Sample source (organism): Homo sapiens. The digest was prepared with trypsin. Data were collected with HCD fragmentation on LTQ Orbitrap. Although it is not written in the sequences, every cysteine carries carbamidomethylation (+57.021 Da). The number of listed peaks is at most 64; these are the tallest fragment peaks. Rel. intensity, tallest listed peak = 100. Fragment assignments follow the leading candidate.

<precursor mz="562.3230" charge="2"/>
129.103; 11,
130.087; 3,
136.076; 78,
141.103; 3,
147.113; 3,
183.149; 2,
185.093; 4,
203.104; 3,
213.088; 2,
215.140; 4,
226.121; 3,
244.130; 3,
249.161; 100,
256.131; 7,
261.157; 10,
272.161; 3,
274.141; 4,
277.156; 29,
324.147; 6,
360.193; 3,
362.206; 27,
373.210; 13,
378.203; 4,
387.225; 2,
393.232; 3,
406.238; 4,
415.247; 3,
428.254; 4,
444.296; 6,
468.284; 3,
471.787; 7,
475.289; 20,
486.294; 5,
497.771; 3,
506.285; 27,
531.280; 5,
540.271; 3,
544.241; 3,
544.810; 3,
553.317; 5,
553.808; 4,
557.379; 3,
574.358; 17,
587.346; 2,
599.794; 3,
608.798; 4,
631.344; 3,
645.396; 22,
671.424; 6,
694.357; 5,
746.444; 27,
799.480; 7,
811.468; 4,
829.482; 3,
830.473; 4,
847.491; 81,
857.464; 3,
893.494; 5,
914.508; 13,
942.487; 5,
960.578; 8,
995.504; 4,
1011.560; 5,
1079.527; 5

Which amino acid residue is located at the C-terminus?
Lysine [K].

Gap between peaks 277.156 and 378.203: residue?
A residue mass of 101.048, that of threonine (T), matches the observed gap of 101.047.

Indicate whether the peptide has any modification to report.
No, nothing to report.

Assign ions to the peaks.
- 129.103: y1-H2O
- 130.087: y1-NH3
- 136.076: imm(Y)
- 147.113: y1
- 185.093: int TT-H2O
- 203.104: int TT
- 215.140: int LT
- 244.130: y2-NH3
- 249.161: a2
- 256.131: int TTA-H2O
- 261.157: y2
- 272.161: int TAV
- 274.141: int TTA
- 277.156: b2
- 360.193: b3-H2O
- 362.206: y3
- 373.210: int TTAV
- 378.203: b3
- 387.225: int LTTA
- 415.247: y8-H2O++
- 428.254: int VITN
- 471.787: y9-H2O++
- 475.289: y4
- 553.317: parent-H2O++
- 553.808: parent-NH3++
- 574.358: y5
- 631.344: b6-H2O
- 645.396: y6
- 746.444: y7
- 829.482: y8-H2O
- 830.473: y8-NH3
- 847.491: y8
- 960.578: y9

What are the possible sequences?
YLTTAVITNK (99%)

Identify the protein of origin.
Eukaryotic translation initiation factor 3 subunit E (EIF3E, P60228), residues 256 to 265.

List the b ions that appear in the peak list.
b2 and b3.